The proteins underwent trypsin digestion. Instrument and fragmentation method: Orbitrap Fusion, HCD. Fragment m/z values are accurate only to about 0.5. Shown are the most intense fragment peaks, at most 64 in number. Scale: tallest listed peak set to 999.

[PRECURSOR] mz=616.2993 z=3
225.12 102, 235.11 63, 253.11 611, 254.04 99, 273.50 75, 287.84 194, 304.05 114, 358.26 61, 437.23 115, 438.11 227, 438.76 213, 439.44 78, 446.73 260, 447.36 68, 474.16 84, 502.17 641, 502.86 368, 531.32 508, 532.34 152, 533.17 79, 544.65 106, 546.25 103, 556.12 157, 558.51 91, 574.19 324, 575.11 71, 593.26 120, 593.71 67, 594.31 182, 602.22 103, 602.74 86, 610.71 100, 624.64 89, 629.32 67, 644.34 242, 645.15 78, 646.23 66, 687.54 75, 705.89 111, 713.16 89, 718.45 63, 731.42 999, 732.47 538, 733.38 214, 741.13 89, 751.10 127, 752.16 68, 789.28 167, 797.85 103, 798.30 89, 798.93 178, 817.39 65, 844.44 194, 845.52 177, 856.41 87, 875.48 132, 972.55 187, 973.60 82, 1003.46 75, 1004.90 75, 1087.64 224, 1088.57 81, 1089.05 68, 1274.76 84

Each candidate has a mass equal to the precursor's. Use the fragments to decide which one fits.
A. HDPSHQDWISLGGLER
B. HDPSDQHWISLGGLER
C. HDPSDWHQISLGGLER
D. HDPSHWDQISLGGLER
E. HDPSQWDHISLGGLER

Answer: D

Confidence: 0.99
Peaks accounted for: 304.05 (y2); 474.16 (y4); 531.32 (y5); 644.34 (y6); 731.42 (y7); 844.44 (y8); 972.55 (y9); 1087.64 (y10); 544.65 (y10++); 705.89 (y12++); 797.85 (y14++); 253.11 (b2); 437.23 (b4); 574.19 (b5); 287.84 (b5++); 875.48 (b7); 438.11 (b7++); 1003.46 (b8); 502.17 (b8++); 602.22 (b10++); 687.54 (b12++); 235.11 (b2-H2O); 593.26 (b10-H2O++); 225.12 (a2); 546.25 (a5); 558.51 (b15+++ or b9++); 610.71 (parent-H2O+++); 532.34 (y5 isotope); 575.11 (b5 isotope); 645.15 (y6 isotope); 732.47 (y7 isotope); 973.60 (y9 isotope); 1088.57 (y10 isotope)